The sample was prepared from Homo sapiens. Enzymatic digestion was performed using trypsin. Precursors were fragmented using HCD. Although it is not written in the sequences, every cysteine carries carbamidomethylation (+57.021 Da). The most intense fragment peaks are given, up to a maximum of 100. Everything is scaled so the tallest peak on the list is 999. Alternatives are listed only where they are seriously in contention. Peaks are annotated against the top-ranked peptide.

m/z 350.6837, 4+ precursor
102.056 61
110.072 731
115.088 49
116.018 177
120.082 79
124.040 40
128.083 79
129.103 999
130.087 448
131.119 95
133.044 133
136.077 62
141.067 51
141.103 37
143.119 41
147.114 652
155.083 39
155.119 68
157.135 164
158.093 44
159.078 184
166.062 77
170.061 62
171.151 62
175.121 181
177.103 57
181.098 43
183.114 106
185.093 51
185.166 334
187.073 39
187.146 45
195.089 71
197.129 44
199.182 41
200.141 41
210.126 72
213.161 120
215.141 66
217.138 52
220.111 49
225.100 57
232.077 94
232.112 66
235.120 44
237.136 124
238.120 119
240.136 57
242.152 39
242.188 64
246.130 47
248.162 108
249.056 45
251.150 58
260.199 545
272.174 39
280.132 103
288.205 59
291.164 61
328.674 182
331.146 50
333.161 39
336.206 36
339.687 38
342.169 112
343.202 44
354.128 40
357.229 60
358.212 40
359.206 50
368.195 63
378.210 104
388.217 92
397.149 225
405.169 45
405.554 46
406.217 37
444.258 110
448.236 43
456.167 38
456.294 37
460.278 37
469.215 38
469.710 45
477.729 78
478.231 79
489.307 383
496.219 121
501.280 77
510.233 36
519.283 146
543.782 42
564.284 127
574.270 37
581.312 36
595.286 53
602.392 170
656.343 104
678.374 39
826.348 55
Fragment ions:
| m/z | ion |
|---|---|
| 147.11 | y1 +K |
| 260.20 | y2 +L |
| 519.28 | y5 +GSD |
| 656.34 | y6 +H |
| 328.67 | y6^2+ |
| 378.21 | y7^2+ +V |
| 187.07 | b2 +DA |
| 129.10 | y1-H2O |
| 130.09 | y1-NH3 |
| 242.19 | y2-H2O |
| 368.20 | b4-H2O |
| 185.09 | b4-NH3^2+ |
| 159.08 | a2 |
| 331.15 | internal ACV |
| 336.21 | internal VVH |
| 397.15 | internal HGSD |
| 110.07 | imm(H) |
| 133.04 | imm(C(cam)) |
Peptide: DAKACVVHGSDLK
Estimated confidence: confident
Elemental formula: C58H98N18O20S | Calculated mass: 1398.6925 Da | Explained intensity: 44% | Cleavages seen: 6 of 12 | Protein: Sodium/potassium-transporting ATPase subunit alpha-1 (ATP1A1, P05023) | Residues: 659-671 | Taxon: Homo sapiens | Stretches of unproven order: D1-A2, K3-V6, G9-D11